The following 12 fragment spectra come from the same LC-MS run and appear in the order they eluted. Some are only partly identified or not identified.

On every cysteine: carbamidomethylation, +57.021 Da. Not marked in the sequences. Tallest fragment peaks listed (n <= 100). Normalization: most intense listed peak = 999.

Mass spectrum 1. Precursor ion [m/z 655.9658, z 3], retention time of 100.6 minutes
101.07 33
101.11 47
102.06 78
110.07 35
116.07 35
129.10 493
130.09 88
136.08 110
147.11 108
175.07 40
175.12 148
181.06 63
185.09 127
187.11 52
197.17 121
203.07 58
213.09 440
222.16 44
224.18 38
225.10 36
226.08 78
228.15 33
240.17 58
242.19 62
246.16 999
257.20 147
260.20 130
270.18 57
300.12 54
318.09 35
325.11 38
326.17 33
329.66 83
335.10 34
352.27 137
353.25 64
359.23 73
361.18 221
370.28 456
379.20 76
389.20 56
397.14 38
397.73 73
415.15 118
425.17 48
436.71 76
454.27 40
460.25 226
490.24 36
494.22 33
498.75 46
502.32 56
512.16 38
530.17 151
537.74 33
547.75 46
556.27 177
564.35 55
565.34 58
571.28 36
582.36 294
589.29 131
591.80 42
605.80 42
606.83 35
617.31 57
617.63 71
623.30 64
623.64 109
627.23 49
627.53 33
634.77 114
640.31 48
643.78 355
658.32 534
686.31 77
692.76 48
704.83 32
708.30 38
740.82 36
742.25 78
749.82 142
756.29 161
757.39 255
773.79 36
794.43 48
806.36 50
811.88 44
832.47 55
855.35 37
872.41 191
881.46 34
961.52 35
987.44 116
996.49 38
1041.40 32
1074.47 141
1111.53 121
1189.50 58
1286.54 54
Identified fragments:
y1: 175.12
y2: 246.16
y3: 361.18
y4: 460.25
y5: 589.29
y6: 756.29
y7: 855.35
y12++: 692.76
b2: 257.20
b2++: 129.10
b3: 370.28
b5: 582.36
b7: 794.43
b7++: 397.73
b9++: 498.75
b10: 1111.53
b10++: 556.27
b11++: 605.80
y2-H2O: 228.15
y5-H2O: 571.28
y6-H3PO4: 658.32
y6-H3PO4++: 329.66
y7-H3PO4: 757.39
y7-H3PO4++: 379.20
y8-H3PO4: 872.41
y8-H3PO4++: 436.71
y9-H3PO4: 987.44
y9-H3PO4++: 494.22
y10-H3PO4: 1074.47
y10-H3PO4++: 537.74
y11-H3PO4: 1189.50
y12-H3PO4: 1286.54
y12-H3PO4++: 643.78
y14-H3PO4++: 749.82
y15-H3PO4++: 806.36
b2-NH3: 240.17
b3-H2O: 352.27
b3-NH3: 353.25
b5-H2O: 564.35
b5-NH3: 565.34
b9-NH3++: 490.24
b10-NH3++: 547.75
b12-H3PO4++: 640.31
b13-H3PO4++: 704.83
b15-H3PO4++: 811.88
a1: 101.11
precursor-H3PO4+++: 623.30
int(DS-CO): 175.07
int(PD-CO): 185.09
int(DS): 203.07
int(PD): 213.09
int(KI): 242.19
int(PDS): 300.12
int(DSD): 318.09
int(IPD): 326.17
int(DPDS): 415.15
int(PDPD): 425.17
int(KIPD): 454.27
int(PDSDD): 530.17
Imm-E: 102.06
precursor-H3PO4+++ 13C: 623.64
Likeliest peptide: KKIPDPDSDDVS(ph)EVDAR (almost certain, 99%)
Chemical formula: C78H129N22O35P
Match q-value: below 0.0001

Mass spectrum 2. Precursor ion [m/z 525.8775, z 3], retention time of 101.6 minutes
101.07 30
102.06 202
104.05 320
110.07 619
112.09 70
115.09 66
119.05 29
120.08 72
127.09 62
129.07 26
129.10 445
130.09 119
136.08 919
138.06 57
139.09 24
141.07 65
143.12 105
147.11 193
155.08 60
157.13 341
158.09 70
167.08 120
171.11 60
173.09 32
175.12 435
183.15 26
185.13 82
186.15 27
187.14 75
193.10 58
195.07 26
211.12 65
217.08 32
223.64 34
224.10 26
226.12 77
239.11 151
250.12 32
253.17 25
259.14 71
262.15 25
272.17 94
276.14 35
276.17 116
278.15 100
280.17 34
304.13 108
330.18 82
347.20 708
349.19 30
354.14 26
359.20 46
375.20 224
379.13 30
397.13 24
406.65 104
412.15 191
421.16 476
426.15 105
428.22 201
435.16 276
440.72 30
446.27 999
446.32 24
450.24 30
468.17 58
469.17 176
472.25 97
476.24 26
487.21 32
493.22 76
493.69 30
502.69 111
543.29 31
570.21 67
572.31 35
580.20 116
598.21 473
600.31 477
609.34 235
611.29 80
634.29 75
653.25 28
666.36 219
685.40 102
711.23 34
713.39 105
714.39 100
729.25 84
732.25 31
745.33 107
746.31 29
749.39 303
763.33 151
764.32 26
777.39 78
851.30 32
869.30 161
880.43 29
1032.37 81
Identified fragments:
y1: 175.12
y2: 276.17
y3: 347.20
y4: 446.27
y4++: 223.64
y5: 609.34
y6: 666.36
b2: 239.11
b3: 354.14
b4: 469.17
b5: 598.21
b6: 729.25
y1-NH3: 158.09
y2-NH3: 259.14
y3-NH3: 330.18
y7-H3PO4: 749.39
y7-H3PO4++: 375.20
y8-H3PO4: 880.43
y8-H3PO4++: 440.72
b5-H2O: 580.20
b7-H3PO4++: 406.65
b8-H3PO4: 869.30
b8-H3PO4++: 435.16
b9-H3PO4: 1032.37
a2: 211.12
a5: 570.21
precursor-H3PO4+++: 493.22
int(VA-CO): 143.12
int(AT-H2O): 155.08
int(VA): 171.11
int(AT): 173.09
int(TD): 217.08
Imm-E: 102.06
Imm-M: 104.05
Imm-H: 110.07
Imm-R-NH3: 112.09
Imm-Y: 136.08
Likeliest peptide: HTDDEMT(ph)GYVATR (almost certain, 99%)
Chemical formula: C61H95N18O27PS
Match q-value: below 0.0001

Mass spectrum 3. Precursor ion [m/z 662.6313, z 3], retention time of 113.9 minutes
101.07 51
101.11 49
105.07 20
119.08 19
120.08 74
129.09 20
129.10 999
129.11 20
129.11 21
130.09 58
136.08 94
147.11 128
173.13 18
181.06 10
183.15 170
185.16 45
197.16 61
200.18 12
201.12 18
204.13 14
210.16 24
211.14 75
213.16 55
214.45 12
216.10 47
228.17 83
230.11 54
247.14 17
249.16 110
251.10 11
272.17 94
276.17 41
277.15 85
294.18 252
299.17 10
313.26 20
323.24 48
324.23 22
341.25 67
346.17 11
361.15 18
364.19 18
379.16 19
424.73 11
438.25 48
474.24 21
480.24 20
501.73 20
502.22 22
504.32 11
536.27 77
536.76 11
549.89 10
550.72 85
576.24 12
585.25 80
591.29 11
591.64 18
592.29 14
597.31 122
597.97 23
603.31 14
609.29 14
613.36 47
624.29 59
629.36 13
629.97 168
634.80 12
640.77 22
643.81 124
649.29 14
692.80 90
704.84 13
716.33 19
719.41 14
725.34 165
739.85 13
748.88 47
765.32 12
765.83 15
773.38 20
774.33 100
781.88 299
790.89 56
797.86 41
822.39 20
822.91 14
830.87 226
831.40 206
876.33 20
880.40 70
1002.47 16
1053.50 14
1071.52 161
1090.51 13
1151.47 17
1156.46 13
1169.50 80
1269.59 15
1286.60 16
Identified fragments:
y1: 147.11
y2: 294.18
y4: 480.24
y5: 609.29
y8++: 502.22
b2: 228.17
b3: 341.25
b4: 504.32
b6: 719.41
y1-H2O: 129.10
y1-NH3: 130.09
y2-H2O: 276.17
y2-NH3: 277.15
y10-H3PO4: 1169.50
y10-H3PO4++: 585.25
y11-H3PO4++: 649.29
y12-H3PO4++: 692.80
y13-H3PO4++: 774.33
y14-H3PO4++: 830.87
y15-H3PO4++: 880.40
b2-H2O: 210.16
b2-NH3: 211.14
b3-H2O: 323.24
b3-NH3: 324.23
b12-H3PO4++: 704.84
b14-H3PO4++: 797.86
a1: 101.11
a2: 200.18
a3: 313.26
precursor-H3PO4+++: 629.97
int(IYS-H2O): 346.17
int(YSQ-H2O): 361.15
int(IYS): 364.19
int(YSQ): 379.16
Imm-Q: 101.07
Imm-F: 120.08
Imm-R: 129.11
Imm-Y: 136.08
Likeliest peptide: KVIYSQPS(ph)ARS(ph)EGEFK (almost certain, 99%)
Chemical formula: C81H130N22O32P2
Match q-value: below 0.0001

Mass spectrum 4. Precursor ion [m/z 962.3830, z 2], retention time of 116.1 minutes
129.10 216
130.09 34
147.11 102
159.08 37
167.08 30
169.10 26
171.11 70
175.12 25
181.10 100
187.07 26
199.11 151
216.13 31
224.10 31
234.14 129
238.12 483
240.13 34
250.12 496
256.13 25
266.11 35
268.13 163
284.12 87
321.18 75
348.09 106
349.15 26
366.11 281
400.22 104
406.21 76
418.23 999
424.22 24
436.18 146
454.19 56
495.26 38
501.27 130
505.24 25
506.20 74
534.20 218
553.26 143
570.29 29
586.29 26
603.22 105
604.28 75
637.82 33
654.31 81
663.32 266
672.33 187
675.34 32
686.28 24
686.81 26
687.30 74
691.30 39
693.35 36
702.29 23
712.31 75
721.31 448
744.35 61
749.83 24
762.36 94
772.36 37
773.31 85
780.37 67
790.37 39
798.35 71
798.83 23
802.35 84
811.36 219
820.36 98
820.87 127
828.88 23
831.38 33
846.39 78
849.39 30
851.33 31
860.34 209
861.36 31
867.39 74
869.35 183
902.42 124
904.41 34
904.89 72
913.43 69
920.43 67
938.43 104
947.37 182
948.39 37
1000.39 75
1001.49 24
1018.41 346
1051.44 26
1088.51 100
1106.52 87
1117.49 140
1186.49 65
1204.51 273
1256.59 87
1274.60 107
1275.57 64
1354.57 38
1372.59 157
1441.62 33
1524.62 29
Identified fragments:
y1: 147.11
y2: 234.14
y3: 321.18
y4: 418.23
y6: 686.28
y7: 773.31
y8: 860.34
y9: 947.37
y10: 1018.41
y11: 1117.49
y12: 1204.51
y13: 1275.57
y14: 1372.59
y14++: 686.81
y17++: 869.35
y18++: 904.89
b2: 187.07
b3: 284.12
y1-H2O: 129.10
y1-NH3: 130.09
y2-H2O: 216.13
y4-H2O: 400.22
y5-H3PO4: 501.27
y7-H3PO4: 675.34
y8-H3PO4: 762.36
y9-H3PO4: 849.39
y10-H3PO4: 920.43
y10-H2O: 1000.39
y12-H3PO4: 1106.52
y12-H2O: 1186.49
y14-H3PO4: 1274.60
y14-H2O: 1354.57
y14-H3PO4++: 637.82
y15-H3PO4: 1441.62
y15-H3PO4++: 721.31
y17-H3PO4++: 820.36
b3-H2O: 266.11
b5-H3PO4: 454.19
a2: 159.08
a3: 256.13
int(AP): 169.10
int(VA): 171.11
int(PT-H2O): 181.10
int(PT): 199.11
int(PTS(ph)-H2O): 348.09
int(PTS(ph)): 366.11
int(PTS(ph)PA): 534.20
Likeliest peptide: DAPTS(ph)PASVASSSST(ph)PSSK (highly likely, 90%); alternatively DAPTS(ph)PASVASSSS(ph)TPSSK (less likely, 5%)
Chemical formula: C71H120N20O38P2

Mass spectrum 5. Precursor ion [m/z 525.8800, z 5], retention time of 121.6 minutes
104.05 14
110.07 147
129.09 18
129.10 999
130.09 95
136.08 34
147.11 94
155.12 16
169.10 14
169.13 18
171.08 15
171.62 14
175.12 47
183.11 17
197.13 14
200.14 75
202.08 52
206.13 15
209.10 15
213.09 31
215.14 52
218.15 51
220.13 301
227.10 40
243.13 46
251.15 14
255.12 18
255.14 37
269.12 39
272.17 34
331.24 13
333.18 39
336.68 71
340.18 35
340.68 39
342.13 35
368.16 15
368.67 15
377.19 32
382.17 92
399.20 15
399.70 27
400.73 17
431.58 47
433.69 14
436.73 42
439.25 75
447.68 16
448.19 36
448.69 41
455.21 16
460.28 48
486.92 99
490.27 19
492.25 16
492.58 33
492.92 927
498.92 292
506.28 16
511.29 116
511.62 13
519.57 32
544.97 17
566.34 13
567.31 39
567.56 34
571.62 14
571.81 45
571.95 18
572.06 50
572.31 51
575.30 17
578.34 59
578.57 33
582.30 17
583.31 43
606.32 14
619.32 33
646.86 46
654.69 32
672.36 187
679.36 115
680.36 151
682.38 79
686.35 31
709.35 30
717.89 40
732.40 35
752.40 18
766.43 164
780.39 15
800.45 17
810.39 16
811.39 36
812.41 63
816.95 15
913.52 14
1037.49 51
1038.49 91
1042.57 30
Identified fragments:
y1: 147.11
y2: 218.15
y3: 331.24
y4: 460.28
y5: 575.30
y6: 672.36
y6++: 336.68
y7: 800.45
y7++: 400.73
y8: 913.52
y9: 1042.57
y10++: 578.34
y11++: 646.86
y11+++: 431.58
y12++: 682.38
y13++: 717.89
y14++: 766.43
y14+++: 511.29
y15++: 816.95
y15+++: 544.97
y18+++: 654.69
b2: 200.14
b16+++: 571.62
y1-H2O: 129.10
y1-NH3: 130.09
b2-NH3: 183.11
b6-H3PO4: 566.34
precursor-H3PO4^5: 506.28
int(PDE): 342.13
int(PAAH): 377.19
int(PAAHL): 490.27
int(PAAHLE): 619.32
Imm-H: 110.07
Likeliest peptide: AKTS(ph)PVKSNTPAAHLEIKPDELAK (about even, 60%); alternatively AKTSPVKS(ph)NTPAAHLEIKPDELAK (less likely, 15%); alternatively AKTSPVKSNT(ph)PAAHLEIKPDELAK (less likely, 10%); alternatively AKT(ph)SPVKSNTPAAHLEIKPDELAK (less likely, 10%)

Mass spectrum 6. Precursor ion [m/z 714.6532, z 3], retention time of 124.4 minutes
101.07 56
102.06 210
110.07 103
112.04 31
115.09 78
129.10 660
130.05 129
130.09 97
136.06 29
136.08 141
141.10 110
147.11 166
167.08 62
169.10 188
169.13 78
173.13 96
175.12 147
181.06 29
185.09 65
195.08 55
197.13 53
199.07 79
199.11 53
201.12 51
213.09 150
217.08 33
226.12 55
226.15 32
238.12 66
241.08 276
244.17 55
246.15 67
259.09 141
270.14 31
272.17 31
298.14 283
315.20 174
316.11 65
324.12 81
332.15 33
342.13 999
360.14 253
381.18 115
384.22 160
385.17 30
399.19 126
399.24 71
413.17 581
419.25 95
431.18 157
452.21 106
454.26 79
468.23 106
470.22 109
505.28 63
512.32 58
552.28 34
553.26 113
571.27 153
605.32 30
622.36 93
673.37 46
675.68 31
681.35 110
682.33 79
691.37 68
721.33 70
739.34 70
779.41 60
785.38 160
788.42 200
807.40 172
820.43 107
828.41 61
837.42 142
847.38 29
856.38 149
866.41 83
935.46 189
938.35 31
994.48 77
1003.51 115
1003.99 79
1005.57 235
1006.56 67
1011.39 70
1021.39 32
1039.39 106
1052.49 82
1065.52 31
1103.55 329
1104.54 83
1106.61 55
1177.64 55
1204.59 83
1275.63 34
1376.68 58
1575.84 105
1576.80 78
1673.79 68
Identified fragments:
y1: 147.11
y3: 315.20
y6: 739.34
y8: 935.46
y8++: 468.23
y10: 1103.55
y10++: 552.28
y11: 1204.59
y12: 1275.63
y13: 1376.68
y16: 1673.79
y16++: 837.42
b9: 938.35
b10: 1039.39
y1-H2O: 129.10
y1-NH3: 130.09
y2-NH3: 201.12
y4-H3PO4: 384.22
y5-H3PO4: 512.32
y6-H2O: 721.33
y8-H3PO4++: 419.25
y10-H3PO4: 1005.57
y11-H3PO4: 1106.61
y12-H3PO4: 1177.64
y16-H3PO4: 1575.84
y16-H3PO4++: 788.42
y16-H2O++: 828.41
b2-H3PO4: 199.07
b10-H2O: 1021.39
int(TAP): 270.14
int(PAE): 298.14
int(ETAP): 399.19
int(PVEK): 454.26
int(PAETA): 470.22
int(PAETAT): 571.27
Imm-E: 102.06
Likeliest peptide: S(ph)ETAPAETATPAPVEKS(ph)PAK (about even, 55%); alternatively SET(ph)APAETATPAPVEKS(ph)PAK (about even, 40%)

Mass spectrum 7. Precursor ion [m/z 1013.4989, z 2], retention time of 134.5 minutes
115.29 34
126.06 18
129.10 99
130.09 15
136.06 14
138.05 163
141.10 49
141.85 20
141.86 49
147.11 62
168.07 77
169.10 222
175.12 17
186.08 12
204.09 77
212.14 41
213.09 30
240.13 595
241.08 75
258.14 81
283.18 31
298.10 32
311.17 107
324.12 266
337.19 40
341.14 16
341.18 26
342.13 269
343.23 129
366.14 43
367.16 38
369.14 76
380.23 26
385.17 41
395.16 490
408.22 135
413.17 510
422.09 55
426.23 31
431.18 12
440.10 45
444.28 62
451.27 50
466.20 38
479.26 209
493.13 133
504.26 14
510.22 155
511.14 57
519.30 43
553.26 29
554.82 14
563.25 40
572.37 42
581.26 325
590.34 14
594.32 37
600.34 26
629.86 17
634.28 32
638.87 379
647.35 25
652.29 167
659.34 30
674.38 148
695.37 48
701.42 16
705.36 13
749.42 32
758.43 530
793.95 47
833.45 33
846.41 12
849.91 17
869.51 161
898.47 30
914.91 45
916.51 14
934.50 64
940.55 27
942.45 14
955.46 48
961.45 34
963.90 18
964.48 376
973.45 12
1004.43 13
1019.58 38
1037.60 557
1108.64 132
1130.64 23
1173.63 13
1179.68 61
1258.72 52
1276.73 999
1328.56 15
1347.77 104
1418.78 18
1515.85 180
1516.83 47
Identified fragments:
y1: 147.11
y3: 343.23
y4: 444.28
y5: 572.37
y6: 701.42
y8: 869.51
y9: 940.55
y10: 1037.60
y10++: 519.30
y11: 1108.64
y11++: 554.82
y12: 1179.68
y12++: 590.34
y13: 1276.73
y13++: 638.87
y14: 1347.77
y14++: 674.38
y16: 1515.85
y16++: 758.43
y17++: 793.95
b3: 440.10
b4: 511.14
y1-H2O: 129.10
y1-NH3: 130.09
y10-H2O: 1019.58
y13-H2O: 1258.72
y13-H2O++: 629.86
y16-H2O++: 749.42
b2-H3PO4: 241.08
b3-H3PO4: 342.13
b3-H2O: 422.09
b4-H3PO4: 413.17
b4-H2O: 493.13
b5-H3PO4: 510.22
b6-H3PO4: 581.26
b7-H3PO4: 652.29
int(AP-CO): 141.10
int(AP): 169.10
int(APA): 240.13
int(EK): 258.14
int(APAA): 311.17
int(PAAP): 337.19
int(TAPA): 341.18
int(PAAPA): 408.22
int(PAEK): 426.23
int(PAAPAA): 479.26
int(PAPAEK): 594.32
Likeliest peptide: (ac)-S(ph)ETAPAAPAAPAPAEKTPVK (highly likely, 95%)
Chemical formula: C86H141N22O32P

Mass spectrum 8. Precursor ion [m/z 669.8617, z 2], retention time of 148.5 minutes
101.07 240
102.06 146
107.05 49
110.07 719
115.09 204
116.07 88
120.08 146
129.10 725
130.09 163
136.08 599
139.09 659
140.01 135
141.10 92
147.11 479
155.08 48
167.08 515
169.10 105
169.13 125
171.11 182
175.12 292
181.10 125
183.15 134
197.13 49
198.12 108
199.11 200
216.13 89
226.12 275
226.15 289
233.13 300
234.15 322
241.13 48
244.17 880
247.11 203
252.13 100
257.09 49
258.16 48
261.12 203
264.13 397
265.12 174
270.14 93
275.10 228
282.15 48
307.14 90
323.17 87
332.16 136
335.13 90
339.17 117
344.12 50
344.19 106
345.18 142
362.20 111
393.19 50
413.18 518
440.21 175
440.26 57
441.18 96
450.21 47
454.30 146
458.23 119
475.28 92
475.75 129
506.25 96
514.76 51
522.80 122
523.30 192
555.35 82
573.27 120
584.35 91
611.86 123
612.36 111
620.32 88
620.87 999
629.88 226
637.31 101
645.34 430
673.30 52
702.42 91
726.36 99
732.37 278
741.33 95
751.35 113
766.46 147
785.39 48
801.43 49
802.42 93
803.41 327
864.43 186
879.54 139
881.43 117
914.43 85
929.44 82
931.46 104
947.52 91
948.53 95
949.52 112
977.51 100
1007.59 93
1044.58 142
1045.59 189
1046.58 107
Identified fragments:
y1: 147.11
y2: 234.15
y3: 362.20
y4: 475.28
y7: 702.42
b2: 258.16
b5: 637.31
b7: 751.35
b8: 864.43
b9: 977.51
y1-H2O: 129.10
y1-NH3: 130.09
y2-H2O: 216.13
y3-H2O: 344.19
y3-NH3: 345.18
b2-NH3: 241.13
b4-H3PO4: 440.26
b8-H3PO4: 766.46
b9-H3PO4: 879.54
b10-H3PO4: 1007.59
a9: 949.52
precursor-H3PO4++: 620.87
Imm-Q: 101.07
Likeliest peptide: TRS(ph)LVGGLLQSK (almost certain, 98%)
Chemical formula: C54H100N17O20P
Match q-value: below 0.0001

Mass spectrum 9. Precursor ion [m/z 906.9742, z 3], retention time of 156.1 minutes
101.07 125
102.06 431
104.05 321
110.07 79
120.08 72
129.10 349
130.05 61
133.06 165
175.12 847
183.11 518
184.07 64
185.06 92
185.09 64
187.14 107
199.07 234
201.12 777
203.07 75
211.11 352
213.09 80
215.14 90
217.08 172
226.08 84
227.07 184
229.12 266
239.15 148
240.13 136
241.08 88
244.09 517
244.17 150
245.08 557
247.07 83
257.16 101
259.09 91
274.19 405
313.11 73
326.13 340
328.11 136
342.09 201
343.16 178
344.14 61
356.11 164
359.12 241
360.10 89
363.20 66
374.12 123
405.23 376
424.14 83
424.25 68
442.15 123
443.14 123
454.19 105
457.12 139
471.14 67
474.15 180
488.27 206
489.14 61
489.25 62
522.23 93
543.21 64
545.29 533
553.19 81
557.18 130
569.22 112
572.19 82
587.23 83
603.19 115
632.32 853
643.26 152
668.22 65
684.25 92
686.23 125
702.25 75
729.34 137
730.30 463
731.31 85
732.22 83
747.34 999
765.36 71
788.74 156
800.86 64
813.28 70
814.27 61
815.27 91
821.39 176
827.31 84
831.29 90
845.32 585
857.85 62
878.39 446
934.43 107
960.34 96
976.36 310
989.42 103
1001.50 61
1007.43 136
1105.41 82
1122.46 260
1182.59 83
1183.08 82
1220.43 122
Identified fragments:
y1: 175.12
y2: 274.19
y3: 405.23
y5: 643.26
y6: 730.30
y7: 845.32
y8: 976.36
y9: 1105.41
y10: 1220.43
b2: 229.12
b3: 344.14
b5: 587.23
b6: 702.25
b7: 831.29
b8: 960.34
y2-NH3: 257.16
y4-H3PO4: 488.27
y5-H3PO4: 545.29
y6-H3PO4: 632.32
y7-H3PO4: 747.34
y7-H2O: 827.31
y8-H3PO4: 878.39
y9-H3PO4: 1007.43
y10-H3PO4: 1122.46
b2-H2O: 211.11
b3-H2O: 326.13
b4-H2O: 454.19
b5-H2O: 569.22
b6-H2O: 684.25
b7-H2O: 813.28
b7-NH3: 814.27
a1: 102.06
a2: 201.12
int(DS-H2O): 185.06
int(DS): 203.07
int(DE-CO): 217.08
int(DE-H2O): 227.07
int(EE-H2O): 241.08
int(DQ): 244.09
int(DE): 245.08
int(MD): 247.07
int(EE): 259.09
int(DDE-H2O): 342.09
int(VDQ): 343.16
int(DEE-H2O): 356.11
int(DQD): 359.12
int(DDE): 360.10
int(DEE): 374.12
int(SGT(ph)M): 457.12
int(DQDD): 474.15
int(DDEE): 489.14
Imm-Q: 101.07
Imm-M: 104.05
Likeliest peptide: EVDQDDEENS(ph)EEDEMDSGT(ph)MVR (almost certain, 99%)
Chemical formula: C97H153N27O56P2S2
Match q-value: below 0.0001

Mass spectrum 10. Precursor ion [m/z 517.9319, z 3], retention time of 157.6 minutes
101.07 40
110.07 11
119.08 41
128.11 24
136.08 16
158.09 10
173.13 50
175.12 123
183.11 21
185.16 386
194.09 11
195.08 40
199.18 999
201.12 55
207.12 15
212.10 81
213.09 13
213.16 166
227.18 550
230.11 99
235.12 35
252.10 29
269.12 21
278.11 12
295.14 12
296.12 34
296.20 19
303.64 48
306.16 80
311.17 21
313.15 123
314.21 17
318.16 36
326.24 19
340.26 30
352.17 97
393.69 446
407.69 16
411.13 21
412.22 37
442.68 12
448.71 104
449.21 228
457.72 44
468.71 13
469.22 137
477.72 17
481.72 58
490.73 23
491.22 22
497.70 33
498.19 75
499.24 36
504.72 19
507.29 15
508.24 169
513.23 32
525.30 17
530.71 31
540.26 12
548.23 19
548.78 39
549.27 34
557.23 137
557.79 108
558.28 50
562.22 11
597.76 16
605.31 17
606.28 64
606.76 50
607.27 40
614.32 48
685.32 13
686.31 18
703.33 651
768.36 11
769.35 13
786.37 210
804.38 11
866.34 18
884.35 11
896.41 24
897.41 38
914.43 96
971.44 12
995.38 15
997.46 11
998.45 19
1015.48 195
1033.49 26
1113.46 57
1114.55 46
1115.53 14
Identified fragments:
y1: 175.12
y2: 306.16
y3: 469.22
y4: 606.28
y4++: 303.64
y5: 703.33
y5++: 352.17
y6: 884.35
y6++: 442.68
y8: 1113.46
y8++: 557.23
y9++: 606.76
b2: 227.18
b3: 340.26
y1-NH3: 158.09
y5-NH3: 686.31
y6-H3PO4: 786.37
y6-H2O: 866.34
y6-H3PO4++: 393.69
y7-H3PO4: 914.43
y7-NH3: 995.38
y7-H3PO4++: 457.72
y7-H2O++: 497.70
y7-NH3++: 498.19
y8-H3PO4: 1015.48
y8-H3PO4++: 508.24
y8-H2O++: 548.23
y9-H3PO4: 1114.55
y9-H2O++: 597.76
y10-H3PO4++: 614.32
a2: 199.18
int(VT-CO): 173.13
int(VT-H2O): 183.11
int(IV-CO): 185.16
int(VT): 201.12
int(PH-CO): 207.12
int(TQ-H2O): 212.10
int(IV): 213.16
int(TQ): 230.11
int(PH): 235.12
int(IVT-H2O): 296.20
int(IVT): 314.21
int(LIV): 326.24
int(TQT(ph)): 411.13
Imm-Q: 101.07
Imm-H: 110.07
Imm-Y: 136.08
Likeliest peptide: ILIVTQT(ph)PHYMR (almost certain, 99%)
Chemical formula: C67H111N18O20PS
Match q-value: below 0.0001

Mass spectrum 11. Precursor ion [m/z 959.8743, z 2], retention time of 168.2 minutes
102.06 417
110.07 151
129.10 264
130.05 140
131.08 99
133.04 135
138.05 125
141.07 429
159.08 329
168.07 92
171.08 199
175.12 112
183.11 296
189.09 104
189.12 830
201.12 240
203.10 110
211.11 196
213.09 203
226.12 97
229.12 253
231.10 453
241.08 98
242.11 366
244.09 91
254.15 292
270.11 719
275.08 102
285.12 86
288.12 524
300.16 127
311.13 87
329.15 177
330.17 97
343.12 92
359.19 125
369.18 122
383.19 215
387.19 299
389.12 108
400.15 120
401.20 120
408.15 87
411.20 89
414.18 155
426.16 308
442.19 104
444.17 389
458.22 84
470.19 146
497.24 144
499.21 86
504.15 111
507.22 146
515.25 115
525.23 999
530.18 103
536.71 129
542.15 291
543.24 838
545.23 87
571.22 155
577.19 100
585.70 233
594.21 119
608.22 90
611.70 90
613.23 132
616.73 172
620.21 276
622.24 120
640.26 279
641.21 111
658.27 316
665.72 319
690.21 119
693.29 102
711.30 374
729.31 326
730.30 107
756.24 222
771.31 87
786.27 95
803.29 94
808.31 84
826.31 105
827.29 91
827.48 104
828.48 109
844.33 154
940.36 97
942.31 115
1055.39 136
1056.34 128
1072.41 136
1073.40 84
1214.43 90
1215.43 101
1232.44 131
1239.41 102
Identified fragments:
y2: 189.12
b2: 189.09
b5: 542.15
b6: 641.21
b7: 756.24
b8: 827.29
b9: 942.31
b10: 1056.34
y3-H2O: 300.16
y4-H2O: 401.20
y5-H2O: 458.22
b2-H2O: 171.08
b3-H2O: 242.11
b4-H3PO4: 329.15
b5-H3PO4: 444.17
b6-H3PO4: 543.24
b7-H3PO4: 658.27
b8-H3PO4: 729.31
b9-H3PO4: 844.33
b11-H3PO4: 1072.41
b12-H3PO4: 1232.44
a6: 613.23
int(GTE-H2O): 270.11
int(GTE): 288.12
int(TEV): 330.17
int(GTEV): 387.19
int(NNC): 389.12
int(DNNC): 504.15
Imm-E: 102.06
Imm-C(cam): 133.04
Likeliest peptide: TSAS(ph)DVDADNNCLGTEVA (about even, 45%); alternatively TS(ph)ASDVDADNNCLGTEVA (less likely, 30%); alternatively T(ph)SASDVDADNNCLGTEVA (less likely, 20%)

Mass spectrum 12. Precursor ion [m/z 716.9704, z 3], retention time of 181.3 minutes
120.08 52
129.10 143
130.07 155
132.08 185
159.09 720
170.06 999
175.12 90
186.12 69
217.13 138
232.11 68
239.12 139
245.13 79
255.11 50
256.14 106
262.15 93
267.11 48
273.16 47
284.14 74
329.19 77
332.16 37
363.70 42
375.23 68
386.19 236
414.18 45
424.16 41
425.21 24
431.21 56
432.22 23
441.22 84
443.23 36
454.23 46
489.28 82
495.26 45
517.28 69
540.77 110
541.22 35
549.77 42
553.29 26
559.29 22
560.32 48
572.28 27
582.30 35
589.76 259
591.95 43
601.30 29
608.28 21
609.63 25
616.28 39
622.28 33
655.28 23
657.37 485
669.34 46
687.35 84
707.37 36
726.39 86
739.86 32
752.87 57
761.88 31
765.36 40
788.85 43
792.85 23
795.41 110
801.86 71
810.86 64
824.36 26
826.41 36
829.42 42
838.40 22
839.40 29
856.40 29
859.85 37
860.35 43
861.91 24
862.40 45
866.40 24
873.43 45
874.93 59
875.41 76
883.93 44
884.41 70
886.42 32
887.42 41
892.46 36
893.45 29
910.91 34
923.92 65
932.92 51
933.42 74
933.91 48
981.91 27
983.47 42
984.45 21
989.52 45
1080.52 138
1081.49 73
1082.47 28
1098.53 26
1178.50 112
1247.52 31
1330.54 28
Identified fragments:
y1: 175.12
y2: 262.15
y3: 375.23
y4: 489.28
y6: 657.37
y6++: 329.19
y7: 824.36
y9++: 541.22
y10: 1178.50
y10++: 589.76
y15++: 859.85
y17++: 981.91
b2: 284.14
b3: 431.21
y7-H3PO4: 726.39
y7-H3PO4++: 363.70
y8-H3PO4: 886.42
y9-H3PO4: 983.47
y10-H3PO4: 1080.52
y10-H3PO4++: 540.77
y11-H3PO4: 1247.52
y15-H3PO4++: 810.86
y17-H3PO4++: 932.92
b8-H3PO4: 873.43
a2: 256.14
int(GK): 186.12
int(PF-CO): 217.13
int(PF): 245.13
int(SGK): 273.16
int(PFS): 332.16
int(PFSGK): 517.28
Imm-F: 120.08
Imm-W: 159.09
y15++ 13C: 860.35
y17-H3PO4++ 13C: 933.42
Likeliest peptide: WPFSGKTS(ph)PPCS(ph)PANLSR (highly likely, 90%)
Chemical formula: C88H135N25O32P2S

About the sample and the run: organism=Homo sapiens. Enzymatic digestion was performed using trypsin. MS2 spectra: HCD, acquired on Q Exactive Plus.